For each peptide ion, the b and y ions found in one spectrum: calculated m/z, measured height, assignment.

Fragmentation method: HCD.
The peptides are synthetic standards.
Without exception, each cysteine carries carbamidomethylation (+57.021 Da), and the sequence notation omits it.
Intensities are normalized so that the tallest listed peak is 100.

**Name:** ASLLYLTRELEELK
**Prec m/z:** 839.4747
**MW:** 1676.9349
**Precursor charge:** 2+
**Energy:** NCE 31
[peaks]
(147.11 69%) (y1)
(159.08 7%) (b2)
(260.20 91%) (y2)
(272.16 39%) (b3)
(385.24 32%) (b4)
(389.24 25%) (y3)
(459.77 2%) (b8(2+))
(518.28 16%) (y4)
(524.30 8%) (b9(2+))
(548.31 11%) (b5)
(565.82 2%) (y9(2+))
(580.84 5%) (b10(2+))
(631.37 11%) (y5)
(645.36 10%) (b11(2+))
(647.36 21%) (y10(2+))
(661.39 3%) (b6)
(703.90 33%) (y11(2+))
(709.88 7%) (b12(2+))
(760.44 25%) (y12(2+))
(803.96 15%) (y13(2+))
(916.51 11%) (y7)
(918.54 11%) (b8)
(1017.56 36%) (y8)
(1047.58 27%) (b9)
(1130.64 43%) (y9)
(1160.67 26%) (b10)
(1289.71 49%) (b11)
(1293.70 64%) (y10)
(1406.79 19%) (y11)
(1418.75 100%) (b12)
(1519.87 2%) (y12)
(1531.84 30%) (b13)
END

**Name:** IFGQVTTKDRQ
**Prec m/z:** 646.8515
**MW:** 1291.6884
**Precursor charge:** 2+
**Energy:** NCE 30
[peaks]
(147.08 9%) (y1)
(261.16 12%) (b2)
(303.18 7%) (y2)
(318.18 4%) (b3)
(418.20 3%) (y3)
(424.24 3%) (y7(2+))
(446.24 7%) (b4)
(488.26 3%) (y8(2+))
(516.78 33%) (y9(2+))
(545.31 2%) (b5)
(546.30 5%) (y4)
(573.82 2%) (b10(2+))
(590.31 37%) (y10(2+))
(646.36 9%) (b6)
(647.35 100%) (y5)
(748.39 28%) (y6)
(847.46 19%) (y7)
(975.52 4%) (y8)
(990.53 2%) (b9)
(1032.54 26%) (y9)
(1179.61 3%) (y10)
END

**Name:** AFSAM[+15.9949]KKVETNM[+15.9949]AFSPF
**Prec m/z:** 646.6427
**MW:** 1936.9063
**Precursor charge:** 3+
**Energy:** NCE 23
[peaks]
(166.09 2%) (y1)
(219.11 2%) (b2)
(263.14 100%) (y2)
(306.14 1%) (b3)
(350.17 16%) (y3)
(377.18 1%) (b4)
(497.24 1%) (y4)
(524.22 1%) (b5)
(555.29 1%) (b10(2+))
(568.28 1%) (y5)
(612.31 1%) (b11(2+))
(652.31 1%) (b6)
(685.83 5%) (b12(2+))
(707.86 1%) (y12(2+))
(721.34 10%) (b13(2+))
(781.37 2%) (y13(2+))
(794.88 16%) (b14(2+))
(816.89 1%) (y14(2+))
(838.39 68%) (b15(2+))
(860.41 1%) (y15(2+))
(879.48 1%) (b8)
(1008.52 1%) (b9)
(1370.64 1%) (b12)
END

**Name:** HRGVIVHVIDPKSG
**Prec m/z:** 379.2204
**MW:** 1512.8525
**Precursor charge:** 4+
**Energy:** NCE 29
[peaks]
(147.59 1%) (b2(2+))
(163.07 18%) (y2)
(176.10 1%) (b3(2+))
(267.16 18%) (b7(3+))
(282.17 8%) (b5(2+))
(291.17 8%) (y3)
(300.18 4%) (b8(3+))
(331.71 15%) (b6(2+))
(376.22 35%) (b10(3+))
(388.22 56%) (y4)
(400.24 100%) (b7(2+))
(449.77 22%) (b8(2+))
(451.27 2%) (b12(3+))
(503.25 7%) (y5)
(506.31 3%) (b9(2+))
(563.34 14%) (b5)
(563.83 23%) (b10(2+))
(616.33 5%) (y6)
(662.41 60%) (b6)
(799.47 3%) (b7)
END

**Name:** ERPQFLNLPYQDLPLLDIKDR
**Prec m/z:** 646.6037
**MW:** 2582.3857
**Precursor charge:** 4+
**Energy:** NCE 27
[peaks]
(175.12 3%) (y1)
(266.17 2%) (y4(2+))
(286.15 2%) (b2)
(290.15 1%) (y2)
(329.67 3%) (b5(2+))
(386.21 6%) (b6(2+))
(418.24 3%) (y3)
(443.23 16%) (b7(2+))
(485.29 7%) (y8(2+))
(499.77 27%) (b8(2+))
(511.26 6%) (b4)
(529.29 44%) (y13(3+))
(531.32 4%) (y4)
(541.83 2%) (y9(2+))
(548.30 2%) (b9(2+))
(566.99 4%) (y14(3+))
(599.35 8%) (y10(2+))
(658.33 13%) (b5)
(663.37 12%) (y11(2+))
(744.91 16%) (y12(2+))
(759.44 2%) (y6)
(771.41 7%) (b6)
(793.43 100%) (y13(2+))
(849.97 6%) (y14(2+))
(885.46 34%) (b7)
(907.00 6%) (y15(2+))
(969.57 18%) (y8)
(998.54 20%) (b8)
(1082.66 4%) (y9)
(1197.68 3%) (y10)
(1325.74 2%) (y11)
END

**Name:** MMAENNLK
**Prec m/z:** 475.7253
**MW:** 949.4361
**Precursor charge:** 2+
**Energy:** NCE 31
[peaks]
(147.11 4%) (y1)
(260.20 4%) (y2)
(263.09 15%) (b2)
(334.13 3%) (b3)
(344.68 1%) (y6(2+))
(374.24 6%) (y3)
(410.21 2%) (y7(2+))
(463.17 1%) (b4)
(488.28 13%) (y4)
(617.33 15%) (y5)
(688.36 100%) (y6)
(819.40 45%) (y7)
END

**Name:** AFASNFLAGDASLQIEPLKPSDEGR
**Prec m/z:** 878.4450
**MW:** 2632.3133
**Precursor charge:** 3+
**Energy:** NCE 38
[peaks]
(175.12 19%) (y1)
(181.10 4%) (y3(2+))
(219.11 55%) (b2)
(232.14 16%) (y2)
(290.15 18%) (b3)
(361.18 52%) (y3)
(377.18 3%) (b4)
(491.22 7%) (b5)
(499.77 6%) (y9(2+))
(563.24 4%) (y5)
(638.29 8%) (b6)
(660.29 91%) (y6)
(741.40 5%) (y13(2+))
(788.39 17%) (y7)
(820.44 4%) (y15(2+))
(879.44 8%) (b9)
(901.47 5%) (y8)
(906.46 8%) (y17(2+))
(941.98 6%) (y18(2+))
(987.52 6%) (b19(2+))
(998.52 100%) (y19(2+))
(998.53 100%) (y9)
(1079.56 4%) (b21(2+))
(1127.57 35%) (y10)
(1240.65 25%) (y11)
(1368.71 15%) (y12)
(1481.80 7%) (y13)
END

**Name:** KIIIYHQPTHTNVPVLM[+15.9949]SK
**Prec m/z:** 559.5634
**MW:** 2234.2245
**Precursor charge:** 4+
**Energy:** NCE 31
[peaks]
(147.11 7%) (y1)
(234.14 8%) (y2)
(242.19 4%) (b2)
(345.70 37%) (y6(2+))
(355.27 2%) (b3)
(381.18 12%) (y3)
(384.74 6%) (b6(2+))
(395.23 1%) (y7(2+))
(411.24 2%) (b10(3+))
(444.92 4%) (b11(3+))
(448.77 11%) (b7(2+))
(468.35 3%) (b4)
(482.93 20%) (b12(3+))
(494.26 23%) (y4)
(515.96 5%) (b13(3+))
(535.61 2%) (y14(3+))
(571.31 3%) (y10(2+))
(589.97 1%) (y15(3+))
(593.33 12%) (y5)
(616.35 6%) (b10(2+))
(627.66 4%) (y16(3+))
(631.42 9%) (b5)
(665.36 5%) (y17(3+))
(666.87 4%) (b11(2+))
(670.36 12%) (y12(2+))
(690.39 100%) (y6)
(723.90 17%) (b12(2+))
(768.48 10%) (b6)
(773.43 9%) (b13(2+))
(789.45 4%) (y7)
(802.91 2%) (y14(2+))
(884.45 4%) (y15(2+))
(903.50 4%) (y8)
(1004.54 2%) (y9)
(1339.70 1%) (y12)
END

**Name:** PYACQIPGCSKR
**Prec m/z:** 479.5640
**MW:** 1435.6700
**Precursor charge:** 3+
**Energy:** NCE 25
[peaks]
(175.12 2%) (y1)
(261.12 5%) (b2)
(275.64 1%) (y4(2+))
(303.21 1%) (y2)
(304.15 1%) (y5(2+))
(332.16 3%) (b3)
(352.68 51%) (y6(2+))
(390.25 2%) (y3)
(409.22 2%) (y7(2+))
(473.25 1%) (y8(2+))
(492.19 6%) (b4)
(550.28 3%) (y4)
(553.27 5%) (y9(2+))
(588.78 20%) (y10(2+))
(607.30 9%) (y5)
(620.25 42%) (b5)
(670.32 13%) (y11(2+))
(704.35 100%) (y6)
(733.33 10%) (b6)
(817.43 2%) (y7)
(887.41 1%) (b8)
(945.49 1%) (y8)
(1105.52 1%) (y9)
END

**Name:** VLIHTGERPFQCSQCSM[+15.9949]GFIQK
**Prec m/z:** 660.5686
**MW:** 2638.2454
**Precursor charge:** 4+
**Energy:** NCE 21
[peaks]
(147.11 32%) (y1)
(213.16 6%) (b2)
(275.17 19%) (y2)
(296.68 2%) (y5(2+))
(370.19 8%) (y6(2+))
(388.26 18%) (y3)
(413.71 22%) (y7(2+))
(426.90 3%) (b11(3+))
(453.76 4%) (b8(2+))
(480.25 10%) (b12(3+))
(493.73 37%) (y8(2+))
(509.26 12%) (b13(3+))
(535.32 8%) (y4)
(551.94 30%) (b14(3+))
(557.75 6%) (y9(2+))
(575.82 3%) (b10(2+))
(592.35 65%) (y5)
(601.27 4%) (y10(2+))
(605.29 38%) (b15(3+))
(634.30 11%) (b16(3+))
(639.85 26%) (b11(2+))
(683.31 7%) (b17(3+))
(702.32 14%) (b18(3+))
(719.87 26%) (b12(2+))
(726.32 3%) (y18(3+))
(739.38 39%) (y6)
(751.34 13%) (b19(3+))
(763.38 40%) (b13(2+))
(772.01 3%) (y19(3+))
(826.41 62%) (y7)
(827.41 100%) (b14(2+))
(831.72 4%) (b21(3+))
(907.43 20%) (b15(2+))
(950.94 9%) (b16(2+))
(986.44 40%) (y8)
(1052.97 10%) (b18(2+))
(1126.51 10%) (b19(2+))
(1183.05 3%) (b20(2+))
END